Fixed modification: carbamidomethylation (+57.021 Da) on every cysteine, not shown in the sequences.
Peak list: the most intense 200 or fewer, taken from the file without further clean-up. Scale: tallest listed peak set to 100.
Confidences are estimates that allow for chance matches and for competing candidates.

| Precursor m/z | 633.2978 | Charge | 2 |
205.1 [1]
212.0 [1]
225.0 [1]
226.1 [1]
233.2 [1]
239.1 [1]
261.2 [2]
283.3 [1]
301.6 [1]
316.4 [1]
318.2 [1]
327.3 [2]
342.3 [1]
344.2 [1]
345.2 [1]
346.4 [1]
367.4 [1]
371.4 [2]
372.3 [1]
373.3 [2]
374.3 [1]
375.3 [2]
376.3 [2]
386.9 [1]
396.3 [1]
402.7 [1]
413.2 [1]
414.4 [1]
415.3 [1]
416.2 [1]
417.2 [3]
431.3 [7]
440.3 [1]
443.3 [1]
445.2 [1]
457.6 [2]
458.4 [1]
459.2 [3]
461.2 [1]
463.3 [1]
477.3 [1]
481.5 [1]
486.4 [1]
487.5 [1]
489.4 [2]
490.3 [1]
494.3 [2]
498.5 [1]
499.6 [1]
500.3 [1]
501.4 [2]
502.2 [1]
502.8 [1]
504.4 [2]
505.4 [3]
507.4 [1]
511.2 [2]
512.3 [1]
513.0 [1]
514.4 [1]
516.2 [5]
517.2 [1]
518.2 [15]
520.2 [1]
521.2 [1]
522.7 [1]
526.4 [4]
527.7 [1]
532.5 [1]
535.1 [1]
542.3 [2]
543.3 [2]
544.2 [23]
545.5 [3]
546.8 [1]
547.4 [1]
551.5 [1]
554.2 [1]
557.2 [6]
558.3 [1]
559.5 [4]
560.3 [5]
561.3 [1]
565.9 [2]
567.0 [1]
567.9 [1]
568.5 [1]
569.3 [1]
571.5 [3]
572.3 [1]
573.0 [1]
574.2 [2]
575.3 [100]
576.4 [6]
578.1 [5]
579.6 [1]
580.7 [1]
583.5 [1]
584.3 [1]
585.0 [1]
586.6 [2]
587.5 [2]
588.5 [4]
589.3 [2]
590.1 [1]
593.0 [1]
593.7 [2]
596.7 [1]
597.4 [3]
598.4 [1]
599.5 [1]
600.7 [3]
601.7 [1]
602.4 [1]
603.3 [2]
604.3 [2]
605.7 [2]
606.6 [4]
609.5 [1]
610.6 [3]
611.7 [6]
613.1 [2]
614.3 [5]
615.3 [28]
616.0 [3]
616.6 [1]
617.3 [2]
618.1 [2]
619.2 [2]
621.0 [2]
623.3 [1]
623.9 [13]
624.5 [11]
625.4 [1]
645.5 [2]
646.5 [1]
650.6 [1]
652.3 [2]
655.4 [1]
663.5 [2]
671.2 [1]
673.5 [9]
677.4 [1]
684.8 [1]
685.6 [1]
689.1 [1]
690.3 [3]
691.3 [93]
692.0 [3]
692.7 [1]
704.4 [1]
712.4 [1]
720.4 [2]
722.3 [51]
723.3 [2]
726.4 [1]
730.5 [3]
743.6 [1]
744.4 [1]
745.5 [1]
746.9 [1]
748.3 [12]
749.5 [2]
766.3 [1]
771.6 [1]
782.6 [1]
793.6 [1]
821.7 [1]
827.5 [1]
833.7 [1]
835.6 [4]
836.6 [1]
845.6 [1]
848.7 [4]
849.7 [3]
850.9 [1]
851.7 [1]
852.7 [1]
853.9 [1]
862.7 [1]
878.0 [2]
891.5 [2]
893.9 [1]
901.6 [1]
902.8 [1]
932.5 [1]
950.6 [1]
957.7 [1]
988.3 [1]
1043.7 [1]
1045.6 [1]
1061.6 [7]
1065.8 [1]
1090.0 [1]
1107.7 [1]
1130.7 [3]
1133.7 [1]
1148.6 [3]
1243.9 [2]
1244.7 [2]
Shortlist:
#1 ISDDLFGPSESV | 99%
Mods: none; Formula: C55H84N12O22; Calculated monoisotopic mass: 1264.5823 Da; Cleavages seen: 6 of 11; Source protein: PDZ domain-containing protein 8 (Pdzd8, B9EJ80); Organism: Mus musculus
Assigned peaks:
431.3	b4
516.2	a5
518.2	y5
544.2	b5
557.2	y6-H2O
558.3	y6-H2O isotope
575.3	y6
576.4	y6 isotope
624.5	p-H2O^2+
673.5	b6-H2O
691.3	b6
722.3	y7
723.3	y7 isotope
730.5	b7-H2O
748.3	b7
749.5	b7 isotope
1061.6	b10
1148.6	b11

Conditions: The sample was prepared from Mus musculus. Conditions of this sample: strain: Neuro2A; material: cells; extract: FLAG immunoprecipitate. Proteolytic enzyme: trypsin. Instrument of acquisition: LTQ Orbitrap. Expect fragment mass errors of up to 0.5 m/z.